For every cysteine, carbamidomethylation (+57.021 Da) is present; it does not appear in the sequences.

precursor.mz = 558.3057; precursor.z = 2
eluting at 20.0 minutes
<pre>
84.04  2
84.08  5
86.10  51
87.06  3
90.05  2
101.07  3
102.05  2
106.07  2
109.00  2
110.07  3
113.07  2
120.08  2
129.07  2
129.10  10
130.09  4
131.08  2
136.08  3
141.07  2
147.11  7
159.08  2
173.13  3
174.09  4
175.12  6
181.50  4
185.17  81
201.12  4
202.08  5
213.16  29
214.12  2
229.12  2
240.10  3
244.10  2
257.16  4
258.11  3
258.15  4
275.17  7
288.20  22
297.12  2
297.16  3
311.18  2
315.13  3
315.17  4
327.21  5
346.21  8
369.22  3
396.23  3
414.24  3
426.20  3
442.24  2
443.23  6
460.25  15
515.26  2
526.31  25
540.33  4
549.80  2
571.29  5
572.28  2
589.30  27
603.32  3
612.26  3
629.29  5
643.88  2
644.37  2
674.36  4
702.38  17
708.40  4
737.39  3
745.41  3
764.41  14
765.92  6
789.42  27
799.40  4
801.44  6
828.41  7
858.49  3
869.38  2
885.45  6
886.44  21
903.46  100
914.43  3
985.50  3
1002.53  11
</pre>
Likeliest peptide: LVNSIENAQK - near certain
PTMs: none; Theoretical neutral mass: 1114.5982 Da; Precursor mass error: -1.2 ppm; Intensity explained: 74%; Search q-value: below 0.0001; From protein: peptidylprolyl isomerase (TGME49_229940, A0A125YII8); Species: Toxoplasma gondii
Identified fragments: 903.46 (y8), 185.17 (a2), 86.10 (L/I immonium), 213.16 (b2), 589.30 (y5), 789.42 (y7), 886.44 (y8-NH3), 702.38 (y6), 460.25 (y4), 1002.53 (y9), 129.10 (y1-H2O), 346.21 (y3), 147.11 (y1), 275.17 (y2), 885.45 (y8-H2O), 443.23 (y4-NH3), 571.29 (y5-H2O), 202.08 (internal NS), 84.08 (K-NH3 immonium), 327.21 (b3), 174.09 (internal NS-CO), 258.15 (y2-NH3), 257.16 (y2-H2O), 315.17 (internal NSI), 130.09 (y1-NH3), 201.12 (internal SI), 396.23 (b4-H2O), 101.07 (Q immonium), 297.16 (internal NSI-H2O), 414.24 (b4), 985.50 (y9-NH3), 87.06 (N immonium), 315.13 (internal ENA), 173.13 (internal SI-CO), 297.12 (internal ENA-H2O), 214.12 (internal VN), 244.10 (internal EN), 572.28 (y5-NH3), 102.05 (E immonium), 549.80 (precursor-NH3++), 84.04 (E-H2O immonium)

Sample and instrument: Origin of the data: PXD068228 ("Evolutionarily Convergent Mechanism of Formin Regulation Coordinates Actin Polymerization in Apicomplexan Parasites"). The origin of the sample is Toxoplasma gondii ME49. Sample conditions: strain: ME49; extract: in-gel tryptic digest. Protein digestion was performed with trypsin. The mass spectrometer used for acquisition was Orbitrap Eclipse.